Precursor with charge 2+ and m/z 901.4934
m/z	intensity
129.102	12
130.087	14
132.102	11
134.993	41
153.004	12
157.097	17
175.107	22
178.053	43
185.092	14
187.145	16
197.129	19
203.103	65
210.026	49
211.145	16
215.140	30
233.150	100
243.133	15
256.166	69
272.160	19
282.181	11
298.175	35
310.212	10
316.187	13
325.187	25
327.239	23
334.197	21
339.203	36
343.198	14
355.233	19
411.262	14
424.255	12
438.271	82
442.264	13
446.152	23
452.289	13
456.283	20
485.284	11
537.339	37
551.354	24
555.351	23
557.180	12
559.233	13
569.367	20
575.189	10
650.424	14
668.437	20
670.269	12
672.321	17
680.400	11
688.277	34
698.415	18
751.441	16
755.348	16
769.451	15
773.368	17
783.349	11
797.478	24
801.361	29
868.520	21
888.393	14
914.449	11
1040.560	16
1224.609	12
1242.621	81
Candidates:
* VGVVSILEAGDSDILTTL (confidence 0.99)
Modifications: none; Explained intensity: 40%; Bond coverage: 13 of 17; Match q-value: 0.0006; Organism: Saccharomyces cerevisiae; Measured neutral mass: 1800.972 Da; Stretches of unproven order: V1-G2, G10-D11, S12-D13
Fragment ions:
129.102  a2+
132.102  y1+
157.097  b2+
215.140  y2-H2O+
233.150  y2+
256.166  b3+
316.187  y3-H2O+
327.239  a4+
334.197  y3+
343.198  internal GVVS
355.233  b4+
424.255  b5-H2O+
442.264  b5+
537.339  b6-H2O+
555.351  b6+
650.424  b7-H2O+
668.437  b7+
797.478  b8+
868.520  b9+
1040.560  b11+
1224.609  b13-H2O+
1242.621  b13+

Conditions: Species in the dataset: Chlamydomonas reinhardtii and Saccharomyces cerevisiae. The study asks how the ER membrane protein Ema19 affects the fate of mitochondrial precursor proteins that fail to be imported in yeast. Conditions of this sample: material: cell lysate; medium: full medium with 2% glucose; extract: GFP-Trap co-immunoprecipitation, on-bead tryptic digest. Peptides were generated by digestion with trypsin. Spectra were acquired on Q Exactive HF. The software merged each recognised isotope cluster into one peak at charge 1.